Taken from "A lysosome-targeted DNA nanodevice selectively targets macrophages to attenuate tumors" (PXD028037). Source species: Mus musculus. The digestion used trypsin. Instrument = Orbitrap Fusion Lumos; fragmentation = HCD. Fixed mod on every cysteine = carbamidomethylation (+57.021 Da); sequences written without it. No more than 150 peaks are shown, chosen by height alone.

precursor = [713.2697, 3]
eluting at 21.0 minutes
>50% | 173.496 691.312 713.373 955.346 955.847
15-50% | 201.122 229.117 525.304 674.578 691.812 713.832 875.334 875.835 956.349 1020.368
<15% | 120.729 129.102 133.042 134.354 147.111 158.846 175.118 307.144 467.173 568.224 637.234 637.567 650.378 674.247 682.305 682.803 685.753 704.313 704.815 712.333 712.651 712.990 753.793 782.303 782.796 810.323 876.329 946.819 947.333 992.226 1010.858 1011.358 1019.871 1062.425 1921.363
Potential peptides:
- VECGEGHFCHDNQTCCK [99%]
Mods: only the fixed ones | Precursor mass error: +0.1 ppm | Bond coverage: 11 of 16 | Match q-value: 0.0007 | Organism: Mus musculus | Neutral mass: 2136.787 Da | Termini: one end was not made by the enzyme
Marked peaks:
129.102,y1-H2O
133.042,Imm-C(cam)
147.111,y1
201.122,a2
229.117,b2
307.144,y2
467.173,y3
568.224,y4
637.234,y15+++
637.567,y15+++ isotope
753.793,y11++
782.303,y12++
810.323,y6
875.334,y14++
875.835,y14++ isotope
876.329,y14++ 2nd isotope
946.819,y15-NH3++
955.346,y15++
955.847,y15++ isotope
956.349,y15++ 2nd isotope
1010.858,y16-H2O++
1011.358,y16-H2O++ isotope
1019.871,y16++
1020.368,y16++ isotope
1062.425,y8